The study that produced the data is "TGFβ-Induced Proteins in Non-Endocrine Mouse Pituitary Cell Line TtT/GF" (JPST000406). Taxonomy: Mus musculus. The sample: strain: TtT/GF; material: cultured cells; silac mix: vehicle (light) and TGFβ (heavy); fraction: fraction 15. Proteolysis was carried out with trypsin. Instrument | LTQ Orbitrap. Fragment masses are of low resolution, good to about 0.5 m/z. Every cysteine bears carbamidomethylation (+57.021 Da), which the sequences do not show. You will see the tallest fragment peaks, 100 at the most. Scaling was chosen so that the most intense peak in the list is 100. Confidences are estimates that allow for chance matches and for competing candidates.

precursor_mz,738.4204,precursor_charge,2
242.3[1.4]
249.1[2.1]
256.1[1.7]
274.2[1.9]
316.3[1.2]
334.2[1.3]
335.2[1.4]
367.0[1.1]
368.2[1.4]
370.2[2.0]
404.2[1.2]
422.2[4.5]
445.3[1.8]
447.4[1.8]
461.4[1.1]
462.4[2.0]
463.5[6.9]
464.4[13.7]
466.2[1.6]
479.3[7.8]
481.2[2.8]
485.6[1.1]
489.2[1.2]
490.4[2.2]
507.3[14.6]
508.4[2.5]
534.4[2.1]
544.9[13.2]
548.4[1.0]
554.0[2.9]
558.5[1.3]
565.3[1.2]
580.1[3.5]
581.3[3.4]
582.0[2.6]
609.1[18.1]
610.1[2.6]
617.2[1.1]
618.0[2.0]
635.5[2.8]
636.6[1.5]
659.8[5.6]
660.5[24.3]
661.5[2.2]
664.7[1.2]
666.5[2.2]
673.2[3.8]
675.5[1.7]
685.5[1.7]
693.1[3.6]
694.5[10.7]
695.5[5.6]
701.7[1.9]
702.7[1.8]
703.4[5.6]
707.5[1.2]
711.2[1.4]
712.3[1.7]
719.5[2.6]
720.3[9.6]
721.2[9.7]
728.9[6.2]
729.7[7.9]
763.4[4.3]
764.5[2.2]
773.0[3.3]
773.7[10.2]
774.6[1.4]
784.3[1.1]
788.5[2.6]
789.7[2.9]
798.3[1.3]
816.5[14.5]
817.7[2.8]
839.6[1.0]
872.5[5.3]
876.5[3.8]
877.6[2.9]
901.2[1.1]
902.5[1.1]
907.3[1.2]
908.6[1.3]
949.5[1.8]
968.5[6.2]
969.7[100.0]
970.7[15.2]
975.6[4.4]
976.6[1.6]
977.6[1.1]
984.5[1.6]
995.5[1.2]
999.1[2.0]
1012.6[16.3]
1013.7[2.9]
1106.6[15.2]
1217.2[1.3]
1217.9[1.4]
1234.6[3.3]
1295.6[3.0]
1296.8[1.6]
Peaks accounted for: 464.4 y4, 479.3 a4, 490.4 b4-NH3, 507.3 b4, 508.4 b4 isotope, 544.9 y10-H2O++, 554.0 y10++, 609.1 y11-H2O++, 618.0 y11++, 660.5 y6, 661.5 y6 isotope, 703.4 b6, 773.7 y7, 774.6 y7 isotope, 788.5 a7, 816.5 b7, 872.5 y8, 969.7 y9, 970.7 y9 isotope, 1012.6 b9, 1013.7 b9 isotope, 1106.6 y10, 1234.6 y11, 1295.6 b12, 1296.8 b12 isotope
Peptide matches:
1. LQQHPVLPVPGER[Label:13C(6)] - 99%
Modifications: a heavy SILAC label on R13
Molecular formula: C60[13C]6H108N20O18
Theoretical neutral mass: 1474.8352 Da
Explained intensity: 60%
Bond coverage: 8 of 12
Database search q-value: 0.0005
From protein: Methionine--tRNA ligase, cytoplasmic (Mars1, Q68FL6)